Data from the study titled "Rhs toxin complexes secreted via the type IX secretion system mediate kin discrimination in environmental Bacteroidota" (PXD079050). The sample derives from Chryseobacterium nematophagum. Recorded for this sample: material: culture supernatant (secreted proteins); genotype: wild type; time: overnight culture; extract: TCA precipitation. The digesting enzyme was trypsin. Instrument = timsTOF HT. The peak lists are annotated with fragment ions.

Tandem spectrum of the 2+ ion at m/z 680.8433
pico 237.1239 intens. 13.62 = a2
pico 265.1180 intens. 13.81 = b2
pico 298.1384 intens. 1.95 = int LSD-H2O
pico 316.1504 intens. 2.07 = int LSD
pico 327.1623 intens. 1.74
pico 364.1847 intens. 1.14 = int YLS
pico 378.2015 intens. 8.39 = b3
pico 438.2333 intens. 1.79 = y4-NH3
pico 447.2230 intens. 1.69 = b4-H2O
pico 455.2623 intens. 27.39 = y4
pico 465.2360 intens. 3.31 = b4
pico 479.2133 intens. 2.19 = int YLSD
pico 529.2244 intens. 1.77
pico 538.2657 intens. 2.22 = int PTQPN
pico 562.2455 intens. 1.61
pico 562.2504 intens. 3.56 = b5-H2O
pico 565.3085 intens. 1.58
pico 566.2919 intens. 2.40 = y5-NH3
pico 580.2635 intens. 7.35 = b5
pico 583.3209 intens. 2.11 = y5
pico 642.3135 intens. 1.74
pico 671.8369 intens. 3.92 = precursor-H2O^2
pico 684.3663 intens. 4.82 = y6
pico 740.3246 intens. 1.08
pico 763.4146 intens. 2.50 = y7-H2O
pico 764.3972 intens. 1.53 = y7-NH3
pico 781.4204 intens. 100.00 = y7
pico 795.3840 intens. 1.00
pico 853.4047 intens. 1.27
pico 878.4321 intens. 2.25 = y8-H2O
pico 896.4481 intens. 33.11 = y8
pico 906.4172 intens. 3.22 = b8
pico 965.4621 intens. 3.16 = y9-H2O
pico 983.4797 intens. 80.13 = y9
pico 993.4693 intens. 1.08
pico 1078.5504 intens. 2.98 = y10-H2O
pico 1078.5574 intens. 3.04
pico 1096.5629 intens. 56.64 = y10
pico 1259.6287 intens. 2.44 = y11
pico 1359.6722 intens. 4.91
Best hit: TYLSDPTQPNPK, high, 99%
Elemental formula: C60H93N15O21
Theoretical neutral mass: 1359.6670 Da
Mass error: +3.7 ppm
Share of listed intensity explained: 95%
Precursor neutral mass: 1359.672 Da
Stretches of unproven order: P9-K12